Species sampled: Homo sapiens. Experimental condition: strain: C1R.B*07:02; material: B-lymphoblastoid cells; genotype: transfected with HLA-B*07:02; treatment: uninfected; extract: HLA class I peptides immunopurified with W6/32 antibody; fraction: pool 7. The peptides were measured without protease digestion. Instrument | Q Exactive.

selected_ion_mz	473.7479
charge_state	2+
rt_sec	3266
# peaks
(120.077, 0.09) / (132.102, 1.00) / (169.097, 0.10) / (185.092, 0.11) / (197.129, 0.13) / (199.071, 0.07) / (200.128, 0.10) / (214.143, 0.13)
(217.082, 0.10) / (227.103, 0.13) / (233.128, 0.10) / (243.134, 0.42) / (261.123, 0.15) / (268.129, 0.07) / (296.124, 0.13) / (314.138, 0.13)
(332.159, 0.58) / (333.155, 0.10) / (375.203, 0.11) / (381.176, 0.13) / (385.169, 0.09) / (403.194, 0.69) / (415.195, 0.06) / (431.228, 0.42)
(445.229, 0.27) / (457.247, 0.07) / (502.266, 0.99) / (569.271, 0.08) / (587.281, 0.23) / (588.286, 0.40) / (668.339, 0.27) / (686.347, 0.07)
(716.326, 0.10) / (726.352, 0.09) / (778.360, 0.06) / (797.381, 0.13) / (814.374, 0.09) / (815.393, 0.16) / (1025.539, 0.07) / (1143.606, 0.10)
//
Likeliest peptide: APYAVPSEL 99%
Elemental formula: C44H67N9O14 | Theoretical neutral mass: 945.4807 Da | Bond coverage: 6 of 8 | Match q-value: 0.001 | From protein: Malonate--CoA ligase ACSF3, mitochondrial (ACSF3, Q4G176) | Position in protein: 542-550 | Order taken from the database: A1-P2, P6-S7
Fragment annotation: y1 132.102; b2 169.097; int. PS 185.092; int. VP 197.129; int. SE-H2O 199.071; int. SE 217.082; int. PY-CO 233.128; y2-H2O 243.134; int. PY 261.123; b3 332.159; a4 375.203; b4 403.194; int. PYAV 431.228; y4 445.229; b5 502.266; b7-H2O 668.339; b7 686.347; b8-H2O 797.381; b8 815.393